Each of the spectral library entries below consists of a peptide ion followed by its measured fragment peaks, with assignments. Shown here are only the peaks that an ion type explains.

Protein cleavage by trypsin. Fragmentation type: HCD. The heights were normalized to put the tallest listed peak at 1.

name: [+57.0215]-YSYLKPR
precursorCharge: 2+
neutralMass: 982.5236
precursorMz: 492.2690
m/z|rel_int|Ion
70.066|0.38|immonium P
84.081|0.32|immonium K-NH3
86.097|0.68|immonium L/I
136.075|0.56|immonium Y
175.119|0.17|y1
193.097|1.00|a1
242.185|0.16|int LK
272.171|0.13|y2
280.128|0.07|a2
290.113|0.09|b2-H2O
308.124|0.07|b2
400.265|0.09|y3
513.350|0.14|y4
676.413|0.24|y5
763.445|0.33|y6
Probability correct: 85%